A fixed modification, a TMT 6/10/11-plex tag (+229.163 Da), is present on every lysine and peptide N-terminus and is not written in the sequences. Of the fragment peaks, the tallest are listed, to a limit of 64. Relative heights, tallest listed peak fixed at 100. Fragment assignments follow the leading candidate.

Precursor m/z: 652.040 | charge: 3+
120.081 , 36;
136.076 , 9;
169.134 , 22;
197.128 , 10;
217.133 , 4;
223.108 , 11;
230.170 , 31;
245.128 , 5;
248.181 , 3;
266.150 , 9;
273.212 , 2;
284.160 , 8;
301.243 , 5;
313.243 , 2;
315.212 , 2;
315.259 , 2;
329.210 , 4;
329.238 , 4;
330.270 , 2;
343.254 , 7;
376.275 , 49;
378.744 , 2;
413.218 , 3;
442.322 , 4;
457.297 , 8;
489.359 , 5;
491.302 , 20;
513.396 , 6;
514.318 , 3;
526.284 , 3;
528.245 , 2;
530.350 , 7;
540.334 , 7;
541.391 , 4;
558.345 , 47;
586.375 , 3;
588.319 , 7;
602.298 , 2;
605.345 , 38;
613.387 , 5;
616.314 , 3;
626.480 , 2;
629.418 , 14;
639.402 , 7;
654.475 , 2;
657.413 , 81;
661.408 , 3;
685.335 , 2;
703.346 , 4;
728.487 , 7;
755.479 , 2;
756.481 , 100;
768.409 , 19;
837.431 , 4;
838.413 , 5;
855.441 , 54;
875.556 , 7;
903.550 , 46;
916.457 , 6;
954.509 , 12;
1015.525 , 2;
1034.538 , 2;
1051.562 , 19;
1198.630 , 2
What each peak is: y1 +K = 376.275, y2 +D = 491.302, y3 +N = 605.345, y4 +Y = 768.409, y5 +S = 855.441, y6 +V = 954.509, y7 +P = 1051.562, y7++ = 526.284, y8 +F = 1198.630, b1 +L = 343.254, b2 +N = 457.297, b3 +T = 558.345, b4 +V = 657.413, b5 +V = 756.481, b6 +F = 903.550, y3-NH3 = 588.319, y5-H2O = 837.431, y5-NH3 = 838.413, y7-NH3 = 1034.538, b3-H2O = 540.334, b4-H2O = 639.402, a1 = 315.259, a3 = 530.350, a4 = 629.418, a5 = 728.487, a6 = 875.556, internal-PV-CO = 169.134, internal-PV = 197.128, internal-FP-CO = 217.133, internal-FP = 245.128, internal-PVS-H2O = 266.150, internal-PVS = 284.160, F immonium = 120.081, Y immonium = 136.076, intact tag = 230.170
Best hit: LNTVVFPVSYNDK [0.99]
Elemental formula: C85[13C]8H146N18[15N]2O25 | Monoisotopic mass: 1953.0977 Da | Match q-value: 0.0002 | Observed mass: 1953.098 Da | Residues whose order the peaks leave open: none

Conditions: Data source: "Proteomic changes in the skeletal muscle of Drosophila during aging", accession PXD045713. The biological source of the sample is Drosophila melanogaster. Conditions of this sample: run type: fraction series; strain: w1118; material: thorax (skeletal muscle), male; mixed conditions: age 1 week and 8 weeks; fraction: 10. Digest: trypsin. Acquisition: HCD on Orbitrap Fusion.